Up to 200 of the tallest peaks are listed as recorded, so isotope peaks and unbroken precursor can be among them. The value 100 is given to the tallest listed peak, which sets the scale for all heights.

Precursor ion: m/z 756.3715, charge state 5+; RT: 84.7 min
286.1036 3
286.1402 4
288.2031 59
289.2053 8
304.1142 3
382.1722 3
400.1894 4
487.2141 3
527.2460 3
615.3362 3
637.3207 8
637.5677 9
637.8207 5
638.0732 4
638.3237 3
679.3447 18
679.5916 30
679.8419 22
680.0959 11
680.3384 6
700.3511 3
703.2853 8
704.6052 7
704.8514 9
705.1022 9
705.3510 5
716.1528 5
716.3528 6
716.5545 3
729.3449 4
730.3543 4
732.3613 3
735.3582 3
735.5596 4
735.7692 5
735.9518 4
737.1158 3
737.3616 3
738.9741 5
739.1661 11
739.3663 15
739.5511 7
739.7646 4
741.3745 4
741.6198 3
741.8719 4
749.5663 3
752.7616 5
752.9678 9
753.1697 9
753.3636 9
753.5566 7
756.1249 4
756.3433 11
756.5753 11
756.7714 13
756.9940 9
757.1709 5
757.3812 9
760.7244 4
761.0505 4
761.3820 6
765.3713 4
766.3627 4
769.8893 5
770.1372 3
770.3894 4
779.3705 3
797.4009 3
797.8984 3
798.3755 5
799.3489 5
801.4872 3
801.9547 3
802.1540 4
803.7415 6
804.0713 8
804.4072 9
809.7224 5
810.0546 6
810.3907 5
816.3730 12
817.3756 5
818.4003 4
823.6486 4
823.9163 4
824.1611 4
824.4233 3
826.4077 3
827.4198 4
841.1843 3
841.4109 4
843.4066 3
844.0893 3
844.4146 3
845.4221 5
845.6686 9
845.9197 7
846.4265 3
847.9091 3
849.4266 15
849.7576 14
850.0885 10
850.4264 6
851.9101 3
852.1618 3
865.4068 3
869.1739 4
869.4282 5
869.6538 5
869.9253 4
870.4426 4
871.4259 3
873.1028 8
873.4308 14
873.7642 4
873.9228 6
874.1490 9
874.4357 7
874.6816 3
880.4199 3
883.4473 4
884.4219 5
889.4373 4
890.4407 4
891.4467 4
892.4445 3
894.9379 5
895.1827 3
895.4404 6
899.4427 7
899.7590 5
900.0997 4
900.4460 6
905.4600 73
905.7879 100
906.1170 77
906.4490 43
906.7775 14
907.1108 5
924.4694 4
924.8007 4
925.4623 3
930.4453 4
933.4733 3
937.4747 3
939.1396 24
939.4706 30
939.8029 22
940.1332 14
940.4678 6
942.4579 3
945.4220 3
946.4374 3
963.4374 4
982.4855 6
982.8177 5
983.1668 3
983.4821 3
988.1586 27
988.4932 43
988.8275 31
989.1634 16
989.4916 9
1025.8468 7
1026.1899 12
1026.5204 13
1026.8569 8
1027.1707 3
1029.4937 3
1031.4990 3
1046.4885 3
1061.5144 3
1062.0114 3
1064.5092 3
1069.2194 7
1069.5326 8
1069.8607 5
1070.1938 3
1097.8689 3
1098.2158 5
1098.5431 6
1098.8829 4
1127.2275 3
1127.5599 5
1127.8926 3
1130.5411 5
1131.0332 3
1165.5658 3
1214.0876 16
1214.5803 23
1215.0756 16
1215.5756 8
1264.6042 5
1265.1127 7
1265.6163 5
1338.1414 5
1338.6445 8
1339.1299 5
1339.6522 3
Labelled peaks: [(286.10, "int SSE-H2O"), (286.14, "b3"), (288.20, "y2"), (289.21, "y2 iso1"), (304.11, "int SSE"), (382.17, "b4-H2O"), (400.19, "b4"), (487.21, "b5"), (679.84, "y11 2+"), (680.34, "y11 2+ iso1"), (703.29, "b7"), (752.76, "prec-H2O 5+"), (752.97, "prec-NH3 5+"), (753.17, "prec-NH3 5+ iso1"), (753.36, "prec-NH3 5+ iso2"), (760.72, "y18 3+"), (798.38, "b8-H2O"), (799.35, "b8-NH3"), (803.74, "y19 3+"), (804.07, "y19 3+ iso1"), (804.41, "y19 3+ iso2"), (816.37, "b8"), (817.38, "b8 iso1"), (849.43, "y20 3+"), (849.76, "y20 3+ iso1"), (850.09, "y20 3+ iso2"), (850.43, "y20 3+ iso3"), (873.10, "y21 3+"), (873.43, "y21 3+ iso1"), (873.76, "y21 3+ iso2"), (891.45, "y14 2+"), (905.46, "y22 3+"), (905.79, "y22 3+ iso1"), (906.12, "y22 3+ iso2"), (906.45, "y22 3+ iso3"), (939.14, "y23 3+"), (939.47, "y23 3+ iso1"), (939.80, "y23 3+ iso2"), (940.13, "y23 3+ iso3"), (945.42, "b9-H2O"), (963.44, "b9"), (988.16, "y24 3+"), (988.49, "y24 3+ iso1"), (988.83, "y24 3+ iso2"), (989.16, "y24 3+ iso3"), (1025.85, "y25 3+"), (1026.19, "y25 3+ iso1"), (1026.52, "y25 3+ iso2"), (1026.86, "y25 3+ iso3"), (1046.49, "b10-H2O"), (1064.51, "b10"), (1097.87, "y27 3+"), (1264.60, "y20-H2O 2+"), (1265.11, "y20-H2O 2+ iso1"), (1265.62, "y20-H2O 2+ iso2")]
Top hit: SPTNSSEIFTPAHEENVRFIYEAWQGVERDLR
Reliability: 90%
Formula: C167H249N47O54
Calculated monoisotopic mass: 3776.8183 Da
Precursor error: +0.7 ppm
Bond coverage: 14 of 31
Source protein: Mapk-regulated corepressor-interacting protein 1 (Mcrip1, Q3UGS4)
Residues: 21-52
Organism: Mus musculus
Neutral mass: 3776.821 Da
Order taken from the database: S1-T3, S6-E7, E15-R18, F19-Y21, E22-D30, L31-R32

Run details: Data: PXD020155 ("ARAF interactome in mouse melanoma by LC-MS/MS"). Species sampled: Mus musculus. Conditions of this sample: strain: NRAS-mutated mouse melanoma cells; material: cultured melanoma cells; medium: HAM F-12 with 10% fetal bovine serum; extract: anti-ARAF immunoprecipitation, on-bead tryptic digest. The enzyme used for digestion was trypsin. Setup: Q Exactive HF-X, HCD.